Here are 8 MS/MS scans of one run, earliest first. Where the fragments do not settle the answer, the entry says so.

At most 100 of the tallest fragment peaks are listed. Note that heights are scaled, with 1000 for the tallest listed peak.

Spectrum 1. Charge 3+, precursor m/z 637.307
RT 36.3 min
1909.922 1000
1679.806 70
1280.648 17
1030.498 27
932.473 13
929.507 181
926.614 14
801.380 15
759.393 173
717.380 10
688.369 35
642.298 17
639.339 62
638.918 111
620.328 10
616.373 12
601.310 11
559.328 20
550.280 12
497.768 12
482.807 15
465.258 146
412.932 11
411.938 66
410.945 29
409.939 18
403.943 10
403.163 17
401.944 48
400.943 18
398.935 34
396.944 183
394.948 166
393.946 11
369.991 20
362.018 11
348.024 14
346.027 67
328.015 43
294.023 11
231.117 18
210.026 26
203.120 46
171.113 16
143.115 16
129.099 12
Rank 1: MVTVAQREDTHGYSTSK
Confidence: toss-up, 60%
Annotated peaks:
| m/z | ion |
|---|---|
| 642.298 | y6 |
| 1679.806 | y15 |
| 231.117 | b2 |
| 1030.498 | b9 |
| 203.120 | a2 |

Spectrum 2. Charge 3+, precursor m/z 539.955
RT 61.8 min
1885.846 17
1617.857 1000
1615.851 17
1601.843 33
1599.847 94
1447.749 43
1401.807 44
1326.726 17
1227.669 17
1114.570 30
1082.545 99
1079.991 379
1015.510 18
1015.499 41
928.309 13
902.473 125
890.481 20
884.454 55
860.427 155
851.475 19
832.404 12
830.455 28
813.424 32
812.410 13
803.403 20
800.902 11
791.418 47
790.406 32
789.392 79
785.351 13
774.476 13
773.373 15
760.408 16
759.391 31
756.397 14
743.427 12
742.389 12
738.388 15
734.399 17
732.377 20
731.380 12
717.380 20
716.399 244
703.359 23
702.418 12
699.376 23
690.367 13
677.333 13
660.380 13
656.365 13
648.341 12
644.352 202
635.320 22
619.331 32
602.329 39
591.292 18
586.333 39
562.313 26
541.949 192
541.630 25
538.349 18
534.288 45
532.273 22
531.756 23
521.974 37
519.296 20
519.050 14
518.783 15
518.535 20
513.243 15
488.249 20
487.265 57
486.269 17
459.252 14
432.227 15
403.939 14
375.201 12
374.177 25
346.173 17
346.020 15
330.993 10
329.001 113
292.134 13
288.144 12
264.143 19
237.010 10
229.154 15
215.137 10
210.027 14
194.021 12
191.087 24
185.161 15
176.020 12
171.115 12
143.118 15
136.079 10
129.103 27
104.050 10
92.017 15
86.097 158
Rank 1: QYVLVMAGGHGSLGTK
Confidence: very likely, 90%
Molecular formula: C71H116N20O21S
Theoretical neutral mass: 1616.8345 Da
Annotated peaks:
| m/z | ion |
|---|---|
| 562.313 | y6 |
| 699.376 | y7 |
| 756.397 | y8 |
| 813.424 | y9 |
| 884.454 | y10 |
| 1015.499 | y11 |
| 1114.570 | y12 |
| 1227.669 | y13 |
| 1326.726 | y14 |
| 292.134 | b2 |
| 734.399 | b6 |
| 129.103 | y1-H2O |
| 738.388 | y8-H2O |
| 374.177 | b3-NH3 |
| 486.269 | b4-H2O |
| 586.333 | b5-NH3 |
| 648.341 | b13-H2O++ |
| 677.333 | b14-NH3++ |
| 86.097 | imm. L/I |
| 104.050 | imm. M |

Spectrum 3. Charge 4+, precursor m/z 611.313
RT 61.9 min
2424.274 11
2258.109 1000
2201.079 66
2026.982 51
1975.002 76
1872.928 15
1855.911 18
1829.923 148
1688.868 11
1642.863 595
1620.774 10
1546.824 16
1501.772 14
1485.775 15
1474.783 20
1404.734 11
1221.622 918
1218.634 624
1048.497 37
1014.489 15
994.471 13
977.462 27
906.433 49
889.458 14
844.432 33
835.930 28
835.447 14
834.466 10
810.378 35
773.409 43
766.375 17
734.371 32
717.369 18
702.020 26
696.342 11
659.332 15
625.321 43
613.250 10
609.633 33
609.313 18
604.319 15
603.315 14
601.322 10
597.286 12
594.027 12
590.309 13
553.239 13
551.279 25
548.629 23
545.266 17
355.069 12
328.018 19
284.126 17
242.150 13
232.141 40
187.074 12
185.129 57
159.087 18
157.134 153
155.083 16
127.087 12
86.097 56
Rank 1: AIGPETWNAAYVQPSRRPTDGR
Confidence: very likely, 90%
Molecular formula: C106H164N34O33
Theoretical neutral mass: 2441.2200 Da
Protein match: Glycine--tRNA ligase alpha subunit (glyQ, Q3KKF2)
Protein's organism: Pseudomonas fluorescens
Annotated peaks:
| m/z | ion |
|---|---|
| 232.141 | y2 |
| 545.266 | y5 |
| 844.432 | y15++ |
| 625.321 | y16+++ |
| 1975.002 | y17 |
| 702.020 | y18+++ |
| 2201.079 | y19 |
| 734.371 | y19+++ |
| 2258.109 | y20 |
| 185.129 | b2 |
| 242.150 | b3 |
| 1485.775 | y13-NH3 |
| 835.930 | y15-NH3++ |
| 1855.911 | y16-H2O |
| 551.279 | b6-H2O |
| 994.471 | b10-NH3 |
| 157.134 | a2 |
| 1221.622 | parent++ |
| 86.097 | imm. L/I |
Probable co-eluting peptide: ADPAADSALKADLAATEAK (3+, m/z 610.31): b3 284.126, y9 889.458, y15 1474.783, y17 1642.863

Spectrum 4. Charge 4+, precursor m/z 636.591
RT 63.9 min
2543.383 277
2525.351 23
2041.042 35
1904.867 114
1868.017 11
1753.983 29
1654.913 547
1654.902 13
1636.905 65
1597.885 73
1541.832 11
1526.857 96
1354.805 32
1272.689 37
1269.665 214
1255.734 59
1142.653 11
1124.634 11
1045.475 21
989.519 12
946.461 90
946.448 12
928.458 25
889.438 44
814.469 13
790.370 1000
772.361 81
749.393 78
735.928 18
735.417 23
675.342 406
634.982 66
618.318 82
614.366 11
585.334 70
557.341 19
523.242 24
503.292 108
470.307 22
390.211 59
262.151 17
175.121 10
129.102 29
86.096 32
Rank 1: RVTISKENTIIVDGAGVDGDIQSR
Confidence: near certain, 99%
Molecular formula: C106H183N33O39
Theoretical neutral mass: 2542.3351 Da
Protein match: Chaperonin GroEL (groL, A0A7Z6MXZ9)
Protein's organism: Pseudomonas fluorescens
Annotated peaks:
| m/z | ion |
|---|---|
| 175.121 | y1 |
| 262.151 | y2 |
| 390.211 | y3 |
| 503.292 | y4 |
| 618.318 | y5 |
| 675.342 | y6 |
| 790.370 | y7 |
| 889.438 | y8 |
| 946.461 | y9 |
| 470.307 | b4 |
| 557.341 | b5 |
| 814.469 | b7 |
| 1142.653 | b10 |
| 1255.734 | b11 |
| 1354.805 | b12 |
| 735.417 | b13++ |
| 1526.857 | b14 |
| 1597.885 | b15 |
| 1654.913 | b16 |
| 1753.983 | b17 |
| 585.334 | b17+++ |
| 2041.042 | b20 |
| 772.361 | y7-H2O |
| 928.458 | y9-H2O |
| 1124.634 | b10-H2O |
| 1636.905 | b16-H2O |
| 86.096 | imm. L/I |

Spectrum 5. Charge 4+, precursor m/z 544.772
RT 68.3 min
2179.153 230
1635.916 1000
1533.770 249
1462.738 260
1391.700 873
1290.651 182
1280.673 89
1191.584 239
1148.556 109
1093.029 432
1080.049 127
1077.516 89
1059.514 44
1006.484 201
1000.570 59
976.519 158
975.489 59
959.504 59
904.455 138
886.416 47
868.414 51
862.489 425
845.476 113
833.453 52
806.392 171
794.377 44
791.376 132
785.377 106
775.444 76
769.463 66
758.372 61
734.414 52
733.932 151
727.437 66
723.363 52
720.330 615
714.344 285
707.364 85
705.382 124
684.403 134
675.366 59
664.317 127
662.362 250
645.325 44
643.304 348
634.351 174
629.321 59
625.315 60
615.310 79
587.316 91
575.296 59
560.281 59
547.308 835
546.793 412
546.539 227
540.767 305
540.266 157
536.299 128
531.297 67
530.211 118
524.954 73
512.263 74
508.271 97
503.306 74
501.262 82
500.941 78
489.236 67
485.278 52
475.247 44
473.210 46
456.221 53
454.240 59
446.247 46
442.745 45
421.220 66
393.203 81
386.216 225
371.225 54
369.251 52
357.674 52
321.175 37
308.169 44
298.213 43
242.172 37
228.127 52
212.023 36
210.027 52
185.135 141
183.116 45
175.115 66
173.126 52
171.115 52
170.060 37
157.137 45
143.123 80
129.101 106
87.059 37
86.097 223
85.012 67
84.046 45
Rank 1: NDKDGIAATVERIEYDPNR
Confidence: very likely, 90%
Molecular formula: C91H146N28O34
Theoretical neutral mass: 2175.0556 Da
Protein match: Large ribosomal subunit protein uL2 (rplB, Q3K5Z1)
Protein's organism: Pseudomonas fluorescens
Annotated peaks:
| m/z | ion |
|---|---|
| 386.216 | y3 |
| 664.317 | y5 |
| 1191.584 | y9 |
| 1290.651 | y10 |
| 1391.700 | y11 |
| 1462.738 | y12 |
| 1533.770 | y13 |
| 530.211 | b5 |
| 643.304 | b6 |
| 714.344 | b7 |
| 357.674 | b7++ |
| 785.377 | b8 |
| 886.416 | b9 |
| 723.363 | y12-NH3++ |
| 758.372 | y13-H2O++ |
| 868.414 | b9-H2O |
| 615.310 | a6 |
| 540.266 | parent-H2O++++ |
| 84.046 | imm. E-H2O |
| 86.097 | imm. L/I |

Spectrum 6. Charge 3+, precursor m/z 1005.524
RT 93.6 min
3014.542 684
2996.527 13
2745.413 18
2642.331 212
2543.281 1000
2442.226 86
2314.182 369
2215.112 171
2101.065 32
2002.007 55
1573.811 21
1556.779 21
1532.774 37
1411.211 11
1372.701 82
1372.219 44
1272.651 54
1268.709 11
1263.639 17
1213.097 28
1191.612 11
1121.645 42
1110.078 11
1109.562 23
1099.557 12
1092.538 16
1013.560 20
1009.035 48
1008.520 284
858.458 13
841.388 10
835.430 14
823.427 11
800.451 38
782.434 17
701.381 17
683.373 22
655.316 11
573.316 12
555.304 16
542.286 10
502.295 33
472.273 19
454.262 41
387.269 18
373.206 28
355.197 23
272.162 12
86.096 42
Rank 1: TGITVTQVNVQSAAAPREVQEAFDDVIR
Confidence: near certain, 99%
Molecular formula: C129H212N38O45
Theoretical neutral mass: 3013.5469 Da
Annotated peaks:
| m/z | ion |
|---|---|
| 387.269 | y3 |
| 502.295 | y4 |
| 835.430 | y7 |
| 1092.538 | y9 |
| 1191.612 | y10 |
| 1573.811 | y13 |
| 2002.007 | y18 |
| 2101.065 | y19 |
| 2215.112 | y20 |
| 2314.182 | y21 |
| 2442.226 | y22 |
| 2543.281 | y23 |
| 2642.331 | y24 |
| 1372.219 | y25++ |
| 272.162 | b3 |
| 373.206 | b4 |
| 472.273 | b5 |
| 573.316 | b6 |
| 701.381 | b7 |
| 800.451 | b8 |
| 1013.560 | b10 |
| 1556.779 | y13-NH3 |
| 1099.557 | y20-NH3++ |
| 1213.097 | y22-NH3++ |
| 1263.639 | y23-NH3++ |
| 355.197 | b4-H2O |
| 454.262 | b5-H2O |
| 555.304 | b6-H2O |
| 683.373 | b7-H2O |
| 782.434 | b8-H2O |
| 3014.542 | parent |
| 86.096 | imm. L/I |

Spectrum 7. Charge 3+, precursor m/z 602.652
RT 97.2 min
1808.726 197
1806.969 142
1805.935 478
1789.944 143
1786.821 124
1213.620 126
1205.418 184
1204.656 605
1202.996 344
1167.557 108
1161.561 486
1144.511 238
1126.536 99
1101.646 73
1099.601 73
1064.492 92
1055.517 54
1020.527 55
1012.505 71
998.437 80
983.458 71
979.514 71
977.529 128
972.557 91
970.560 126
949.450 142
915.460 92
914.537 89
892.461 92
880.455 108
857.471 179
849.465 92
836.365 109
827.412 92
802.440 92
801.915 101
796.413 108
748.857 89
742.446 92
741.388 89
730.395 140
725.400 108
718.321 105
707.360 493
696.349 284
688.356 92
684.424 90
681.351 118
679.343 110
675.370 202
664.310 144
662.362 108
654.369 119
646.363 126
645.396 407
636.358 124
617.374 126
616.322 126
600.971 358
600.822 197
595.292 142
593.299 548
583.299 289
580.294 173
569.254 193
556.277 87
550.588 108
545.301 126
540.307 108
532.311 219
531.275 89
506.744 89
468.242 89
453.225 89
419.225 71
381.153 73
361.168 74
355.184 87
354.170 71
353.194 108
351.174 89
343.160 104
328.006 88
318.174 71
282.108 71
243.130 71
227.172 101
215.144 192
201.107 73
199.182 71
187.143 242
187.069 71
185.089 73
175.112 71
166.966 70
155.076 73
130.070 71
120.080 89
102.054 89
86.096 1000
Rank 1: TLGFILPDLENPSYAR
Confidence: near certain, 99%
Molecular formula: C83H128N20O25
Theoretical neutral mass: 1804.9359 Da
Annotated peaks:
| m/z | ion |
|---|---|
| 593.299 | y5 |
| 707.360 | y6 |
| 1064.492 | y9 |
| 1161.561 | y10 |
| 796.413 | y14++ |
| 531.275 | y14+++ |
| 419.225 | b4 |
| 532.311 | b5 |
| 645.396 | b6 |
| 742.446 | b7 |
| 857.471 | b8 |
| 970.560 | b9 |
| 1099.601 | b10 |
| 1144.511 | y10-NH3 |
| 187.143 | a2 |
| 1805.935 | parent |
| 569.254 | int PDLEN |
| 86.096 | imm. L/I |
| 102.054 | imm. E |
| 120.080 | imm. F |

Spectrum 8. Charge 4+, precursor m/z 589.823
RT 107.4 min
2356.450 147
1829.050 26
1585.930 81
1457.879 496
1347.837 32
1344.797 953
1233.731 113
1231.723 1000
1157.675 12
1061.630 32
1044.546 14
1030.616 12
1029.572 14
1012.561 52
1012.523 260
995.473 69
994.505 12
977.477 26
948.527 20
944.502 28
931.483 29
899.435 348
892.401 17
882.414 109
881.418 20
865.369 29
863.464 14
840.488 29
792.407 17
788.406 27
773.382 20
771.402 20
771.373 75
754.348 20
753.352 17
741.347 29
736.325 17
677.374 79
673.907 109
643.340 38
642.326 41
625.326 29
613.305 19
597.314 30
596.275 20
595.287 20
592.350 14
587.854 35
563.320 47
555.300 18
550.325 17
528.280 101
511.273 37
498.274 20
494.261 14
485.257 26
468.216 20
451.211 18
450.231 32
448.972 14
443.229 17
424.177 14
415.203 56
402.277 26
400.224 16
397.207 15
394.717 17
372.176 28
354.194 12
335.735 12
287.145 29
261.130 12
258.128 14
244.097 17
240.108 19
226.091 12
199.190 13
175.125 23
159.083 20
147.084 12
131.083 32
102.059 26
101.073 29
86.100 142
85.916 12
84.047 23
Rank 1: SAQQLNEQLLGLLRDQFNLR
Confidence: very likely, 90%
Molecular formula: C102H170N32O32
Theoretical neutral mass: 2355.2659 Da
Protein match: Large ribosomal subunit protein uL29 (rpmC, Q3K5Z6)
Protein's organism: Pseudomonas fluorescens
Annotated peaks:
| m/z | ion |
|---|---|
| 677.374 | y5 |
| 792.407 | y6 |
| 948.527 | y7 |
| 587.854 | y9++ |
| 1231.723 | y10 |
| 1344.797 | y11 |
| 1457.879 | y12 |
| 1585.930 | y13 |
| 1829.050 | y15 |
| 415.203 | b4 |
| 528.280 | b5 |
| 642.326 | b6 |
| 771.373 | b7 |
| 899.435 | b8 |
| 1012.523 | b9 |
| 931.483 | y7-NH3 |
| 1044.546 | y8-NH3 |
| 1157.675 | y9-NH3 |
| 753.352 | b7-H2O |
| 754.348 | b7-NH3 |
| 881.418 | b8-H2O |
| 882.414 | b8-NH3 |
| 994.505 | b9-H2O |
| 995.473 | b9-NH3 |
| 131.083 | a2 |
| 244.097 | int NE |
| 84.047 | imm. E-H2O |
| 86.100 | imm. L/I |
| 101.073 | imm. Q |

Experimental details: Material from Pseudomonas fluorescens was analysed. Conditions of this sample: material: cells; medium: BHI broth; time: 24 h growth; extract: whole-cell lysate, tryptic digest. The peptides result from digestion with trypsin. Mass spectrometer: TripleTOF 6600.